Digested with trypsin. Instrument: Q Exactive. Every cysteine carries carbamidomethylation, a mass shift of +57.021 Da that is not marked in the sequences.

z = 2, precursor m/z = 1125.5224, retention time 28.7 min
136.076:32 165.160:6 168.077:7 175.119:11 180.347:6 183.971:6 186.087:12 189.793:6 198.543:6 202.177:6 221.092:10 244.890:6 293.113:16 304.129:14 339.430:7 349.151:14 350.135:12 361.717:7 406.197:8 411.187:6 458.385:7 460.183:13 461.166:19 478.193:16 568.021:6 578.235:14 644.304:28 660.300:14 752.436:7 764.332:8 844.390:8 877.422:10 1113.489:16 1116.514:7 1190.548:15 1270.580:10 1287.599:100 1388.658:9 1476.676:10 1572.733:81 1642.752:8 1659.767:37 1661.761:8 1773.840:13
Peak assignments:
y1 +R 175.119
y4 +QCD 578.235
y6 +SV 764.332
y7 +L 877.422
y10 +PSE 1190.548
y11 +P 1287.599
y11^2 644.304
y12 +T 1388.658
y14 +PS 1572.733
y15 +S 1659.767
b2 +QG 186.087
b3 +Y 349.151
b4 +E 478.193
y11-NH3 1270.580
y15-NH3 1642.752
b2-H2O 168.077
b4-H2O 460.183
b4-NH3 461.166
b6-H2O 660.300
b8-H2O 844.390
parent-H2O^2 1116.514
internal-GY 221.092
internal-YE 293.113
internal-GYE 350.135
internal-YEL 406.197
internal-PPSE 411.187
immonium Y 136.076
Call: QGYELSPSTPPSELSVQCDR
Probability: 99%
Molecular formula: C94H148N26O36S
Mass error: +1.4 ppm
Matched intensity: 80%
Cleavages seen: 12 of 19
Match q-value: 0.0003
Residues whose order the peaks leave open: Q1-G2, P7-S8, P11-E13, S15-V16, Q17-D19